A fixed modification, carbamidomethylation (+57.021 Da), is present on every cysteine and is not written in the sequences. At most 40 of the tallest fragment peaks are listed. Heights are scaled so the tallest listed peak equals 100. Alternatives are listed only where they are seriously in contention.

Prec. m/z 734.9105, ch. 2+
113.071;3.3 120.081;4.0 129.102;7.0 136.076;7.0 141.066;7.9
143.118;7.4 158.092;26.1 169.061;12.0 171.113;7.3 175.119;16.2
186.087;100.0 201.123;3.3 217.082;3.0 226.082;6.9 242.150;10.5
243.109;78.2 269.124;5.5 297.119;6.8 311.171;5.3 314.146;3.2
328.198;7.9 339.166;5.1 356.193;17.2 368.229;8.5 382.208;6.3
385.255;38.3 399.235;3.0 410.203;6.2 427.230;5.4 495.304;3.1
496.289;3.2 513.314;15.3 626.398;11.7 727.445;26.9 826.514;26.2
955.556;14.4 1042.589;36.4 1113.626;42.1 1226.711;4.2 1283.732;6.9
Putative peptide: NAGLASEVTLQPLR - confident
Error: +1.3 ppm
Matched intensity: 91%
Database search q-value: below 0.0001
Order not fixed by the main ion series: N1-A2, P12-L13
Ion assignments:
175.119 y_1
385.255 y_3
513.314 y_4
626.398 y_5
727.445 y_6
826.514 y_7
955.556 y_8
1042.589 y_9
1113.626 y_10
1226.711 y_11
1283.732 y_12
186.087 b_2
243.109 b_3
356.193 b_4
427.230 b_5
368.229 y_3-NH3
495.304 y_4-H2O
496.289 y_4-NH3
169.061 b_2-NH3
226.082 b_3-NH3
339.166 b_4-NH3
410.203 b_5-NH3
158.092 a_2
328.198 a_4
399.235 a_5
143.118 int. GL-CO
171.113 int. GL
201.123 int. VT
217.082 int. SE
242.150 int. LQ

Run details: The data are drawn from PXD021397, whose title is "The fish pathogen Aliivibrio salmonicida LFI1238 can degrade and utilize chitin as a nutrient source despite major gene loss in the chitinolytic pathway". The specimen is from Aliivibrio salmonicida LFI1238. Digestion: trypsin. Instrument and fragmentation method: Q Exactive, HCD.